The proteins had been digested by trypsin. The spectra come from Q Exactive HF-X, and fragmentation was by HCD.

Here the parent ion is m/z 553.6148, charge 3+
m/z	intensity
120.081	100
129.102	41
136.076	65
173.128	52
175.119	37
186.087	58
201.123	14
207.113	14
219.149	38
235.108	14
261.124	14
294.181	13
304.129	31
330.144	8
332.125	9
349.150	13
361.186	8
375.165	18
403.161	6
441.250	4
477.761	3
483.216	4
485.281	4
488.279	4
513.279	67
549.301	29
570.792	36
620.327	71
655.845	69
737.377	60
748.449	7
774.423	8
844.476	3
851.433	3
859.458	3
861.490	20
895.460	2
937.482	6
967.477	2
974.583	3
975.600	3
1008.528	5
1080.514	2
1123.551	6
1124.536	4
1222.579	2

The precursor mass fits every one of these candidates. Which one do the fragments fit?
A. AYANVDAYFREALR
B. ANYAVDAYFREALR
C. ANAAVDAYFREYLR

It is B, ANYAVDAYFREALR. Matched b and y fragment ions: 7 for A, 10 for B and 3 for C.

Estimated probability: 99%
Assigned peaks: imm F at 120.081, imm Y at 136.076, y(1) at 175.119, b(2) at 186.087, int(YA-28) at 207.113, int(YA) at 235.108, b(3)-17 at 332.125, b(3) at 349.150, b(4)-17 at 403.161, y(7)^2 at 477.761, y(4) at 488.279, y(8)^2 at 513.279, y(9)^2 at 570.792, y(10)^2 at 620.327, y(11)^2 at 655.845, y(12)^2 at 737.377, y(6)-17 at 774.423, y(7)-17 at 937.482, y(8)-17 at 1008.528, y(9)-17 at 1123.551